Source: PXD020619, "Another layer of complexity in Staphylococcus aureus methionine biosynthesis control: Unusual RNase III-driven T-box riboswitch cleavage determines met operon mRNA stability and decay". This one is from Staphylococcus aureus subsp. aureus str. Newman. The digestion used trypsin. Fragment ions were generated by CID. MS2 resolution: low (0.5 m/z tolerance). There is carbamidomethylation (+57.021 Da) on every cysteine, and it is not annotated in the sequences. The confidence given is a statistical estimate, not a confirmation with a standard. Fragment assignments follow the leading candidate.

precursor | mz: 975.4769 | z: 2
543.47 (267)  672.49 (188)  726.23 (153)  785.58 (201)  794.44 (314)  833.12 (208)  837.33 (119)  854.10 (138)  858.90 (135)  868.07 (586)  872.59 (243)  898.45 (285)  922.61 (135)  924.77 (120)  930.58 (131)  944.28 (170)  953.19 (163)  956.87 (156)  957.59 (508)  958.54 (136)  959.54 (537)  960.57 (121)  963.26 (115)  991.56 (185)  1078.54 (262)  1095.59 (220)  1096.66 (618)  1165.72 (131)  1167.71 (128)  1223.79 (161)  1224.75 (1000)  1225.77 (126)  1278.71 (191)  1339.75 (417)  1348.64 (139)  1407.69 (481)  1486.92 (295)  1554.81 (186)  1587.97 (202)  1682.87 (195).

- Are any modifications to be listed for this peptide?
  Yes, it bears a heavy SILAC label on K17.

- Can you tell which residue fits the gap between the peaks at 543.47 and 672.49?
  The spacing of 129.02 matches glutamate (E), whose residue mass is 129.04.

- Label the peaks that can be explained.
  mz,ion
543.47,y4
672.49,y5
785.58,y6
872.59,y7
959.54,y8
1096.66,y9
1167.71,y10
1224.75,y11
1339.75,y12
1486.92,y13
1587.97,y14
794.44,y14++
868.07,y15++
991.56,b9
1078.54,b10
1165.72,b11
1278.71,b12
1407.69,b13
1554.81,b14
1682.87,b15
960.57,y8 isotope
1225.77,y11 isotope

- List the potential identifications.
    TNFTFDGAHSSLEFQIK[Label:13C(6)15N(2)]	secure

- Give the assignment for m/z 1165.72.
  m/z 1165.72: b11, the first 11 residues (TNFTFDGAHSS), charge 1+.